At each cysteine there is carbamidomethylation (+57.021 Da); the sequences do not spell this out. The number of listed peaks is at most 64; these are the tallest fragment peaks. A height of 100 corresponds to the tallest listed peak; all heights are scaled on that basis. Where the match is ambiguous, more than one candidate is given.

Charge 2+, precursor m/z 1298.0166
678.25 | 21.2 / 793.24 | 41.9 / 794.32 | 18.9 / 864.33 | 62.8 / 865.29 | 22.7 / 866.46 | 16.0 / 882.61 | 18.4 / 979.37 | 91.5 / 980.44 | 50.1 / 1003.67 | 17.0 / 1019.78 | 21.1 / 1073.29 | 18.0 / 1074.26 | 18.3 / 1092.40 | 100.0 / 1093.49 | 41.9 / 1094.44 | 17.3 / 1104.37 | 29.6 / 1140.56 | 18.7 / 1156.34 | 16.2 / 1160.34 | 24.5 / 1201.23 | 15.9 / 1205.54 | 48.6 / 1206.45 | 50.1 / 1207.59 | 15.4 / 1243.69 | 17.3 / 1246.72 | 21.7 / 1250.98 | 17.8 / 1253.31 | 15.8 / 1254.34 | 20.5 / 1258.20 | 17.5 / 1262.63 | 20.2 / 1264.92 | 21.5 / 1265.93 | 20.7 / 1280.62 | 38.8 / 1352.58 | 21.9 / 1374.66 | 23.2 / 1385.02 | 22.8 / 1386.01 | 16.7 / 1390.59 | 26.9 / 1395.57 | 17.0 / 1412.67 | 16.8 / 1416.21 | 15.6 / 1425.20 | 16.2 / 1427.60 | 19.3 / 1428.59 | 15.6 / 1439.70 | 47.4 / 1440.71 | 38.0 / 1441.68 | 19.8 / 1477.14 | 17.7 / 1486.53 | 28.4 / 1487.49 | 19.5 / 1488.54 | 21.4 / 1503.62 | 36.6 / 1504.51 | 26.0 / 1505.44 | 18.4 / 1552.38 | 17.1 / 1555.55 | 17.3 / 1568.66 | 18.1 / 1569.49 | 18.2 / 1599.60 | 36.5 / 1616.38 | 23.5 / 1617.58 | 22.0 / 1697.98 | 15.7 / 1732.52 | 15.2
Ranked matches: {"CDFCSNNEESFILDADSNMGNR": "99%"}
Chemical formula: C103H155N31O42S3
Calculated mass: 2594.0108 Da
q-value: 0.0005
From protein: Vascular endothelial growth factor receptor 1 (FLT1, P17948)
Protein positions: 480-501
Observed mass: 2594.019 Da
Fragment annotation: y10 1092.40, y9 979.37, y8 864.33, y9 M+1 980.44, y11 1205.54, y13 1439.70, y7 793.24, y10 M+1 1093.49, y13 M+1 1440.71, b12 1503.62, b13-NH3 1599.60, b12-NH3 1486.53, b11 1390.59, b12 M+1 1504.51, y8 M+1 865.29, y12 1352.58, y6 678.25, b12-NH3 M+1 1487.49, y7 M+1 794.32, y14 M+1 1569.49, y14 1568.66, b9 1156.34

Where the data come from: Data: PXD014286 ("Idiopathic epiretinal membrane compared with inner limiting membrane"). The specimen is from Homo sapiens. Membranes lysed in SDC/DTT/TEAB, filter-aided digestion with trypsin, SDC removed by ethyl acetate extraction; label-free nLC-MS/MS on Orbitrap Fusion with 50 cm C18 column, 60 min gradient, ion-trap CID MS2. The sample: material: epiretinal membrane; clinical group: idiopathic epiretinal membrane. The digest was prepared with trypsin. Setup: Orbitrap Fusion, CID. Fragment tolerance: 0.5 m/z.